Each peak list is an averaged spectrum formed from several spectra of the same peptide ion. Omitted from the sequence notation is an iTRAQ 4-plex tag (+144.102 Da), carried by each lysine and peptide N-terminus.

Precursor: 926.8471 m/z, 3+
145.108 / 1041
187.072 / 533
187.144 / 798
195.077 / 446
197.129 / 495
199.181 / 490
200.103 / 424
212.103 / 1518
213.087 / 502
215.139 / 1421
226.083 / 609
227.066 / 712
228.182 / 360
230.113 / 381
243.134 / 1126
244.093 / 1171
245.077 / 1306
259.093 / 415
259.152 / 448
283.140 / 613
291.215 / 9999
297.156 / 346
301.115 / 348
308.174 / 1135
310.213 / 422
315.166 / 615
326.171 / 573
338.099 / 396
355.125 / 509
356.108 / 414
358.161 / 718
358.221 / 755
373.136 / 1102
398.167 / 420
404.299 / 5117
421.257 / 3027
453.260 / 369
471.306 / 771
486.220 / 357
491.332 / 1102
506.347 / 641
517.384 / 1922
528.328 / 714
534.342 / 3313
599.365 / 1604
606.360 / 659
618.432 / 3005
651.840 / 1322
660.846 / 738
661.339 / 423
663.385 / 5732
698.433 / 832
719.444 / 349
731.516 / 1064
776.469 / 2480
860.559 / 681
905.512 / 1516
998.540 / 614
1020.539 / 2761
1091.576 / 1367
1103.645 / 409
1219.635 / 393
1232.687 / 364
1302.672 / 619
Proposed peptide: YLIELEDAQTLLENEEITLIK (confident)
PTMs: only the fixed ones
Elemental formula: C120[13C]6H208N26[15N]2O41
Intensity explained: 78%
Cleavages seen: 17 of 20
Ions assigned:
y1 291.215
y2 404.299
y3 517.384
y4 618.432
y5 731.516
y6 860.559
y8 1103.645
y9 1232.687
b1 308.174
b2 421.257
b3 534.342
b4 663.385
b5 776.469
b6 905.512
b7 1020.539
b8 1091.576
b9 1219.635
b10-H2O 1302.672
a3 506.347
internal-DA 187.072
internal-TL-CO 187.144
internal-TL-H2O 197.129
internal-AQ 200.103
internal-QT-H2O 212.103
internal-TL 215.139
internal-EN-H2O 226.083
internal-ED-H2O 227.066
internal-QT 230.113
internal-IE 243.134
internal-EN 244.093
internal-ED 245.077
internal-EE 259.093
internal-ENE-H2O 355.125
internal-LED 358.161
internal-ENE 373.136
internal-LENE 486.220
whole tag 145.108

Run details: The sample originates from Plasmodium falciparum. The fragmentation method was HCD.